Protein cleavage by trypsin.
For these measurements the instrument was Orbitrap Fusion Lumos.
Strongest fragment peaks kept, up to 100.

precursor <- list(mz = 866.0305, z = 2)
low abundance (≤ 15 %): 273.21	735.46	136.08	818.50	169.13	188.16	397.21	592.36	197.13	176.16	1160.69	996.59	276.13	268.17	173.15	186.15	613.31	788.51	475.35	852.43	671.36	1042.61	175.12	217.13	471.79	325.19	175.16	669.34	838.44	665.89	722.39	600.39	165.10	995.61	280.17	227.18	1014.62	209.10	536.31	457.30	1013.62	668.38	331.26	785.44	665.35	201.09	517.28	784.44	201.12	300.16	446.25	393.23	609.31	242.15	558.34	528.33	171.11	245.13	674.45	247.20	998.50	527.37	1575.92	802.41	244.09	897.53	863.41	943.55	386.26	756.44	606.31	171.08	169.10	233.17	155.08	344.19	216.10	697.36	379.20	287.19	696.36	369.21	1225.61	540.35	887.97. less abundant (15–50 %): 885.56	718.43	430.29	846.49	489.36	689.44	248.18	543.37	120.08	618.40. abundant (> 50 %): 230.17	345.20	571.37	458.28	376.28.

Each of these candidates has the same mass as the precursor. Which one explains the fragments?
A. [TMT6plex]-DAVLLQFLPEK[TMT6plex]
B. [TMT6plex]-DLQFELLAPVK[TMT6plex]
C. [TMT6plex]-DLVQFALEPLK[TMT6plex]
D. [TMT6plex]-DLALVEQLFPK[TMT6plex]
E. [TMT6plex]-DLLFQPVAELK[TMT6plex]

Answer: E
b and y ions with a match: 2 for A, 4 for B, 4 for C, 3 for D and 15 for E.

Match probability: 0.99
Peak identities: 376.28 y1 | 489.36 y2 | 618.40 y3 | 689.44 y4 | 788.51 y5 | 885.56 y6 | 1013.62 y7 | 1160.69 y8 | 345.20 b1 | 458.28 b2 | 571.37 b3 | 718.43 b4 | 846.49 b5 | 943.55 b6 | 1042.61 b7 | 600.39 y3-H2O | 995.61 y7-H2O | 996.59 y7-NH3 | 430.29 a2 | 543.37 a3 | 818.50 a5 | 1014.62 a7 | 169.13 internal PV-CO | 171.11 internal VA | 197.13 internal PV | 201.09 internal AE | 227.18 internal LL | 268.17 internal PVA | 276.13 internal FQ | 300.16 internal VAE | 325.19 internal QPV | 397.21 internal PVAE | 120.08 imm(F) | 230.17 intact tag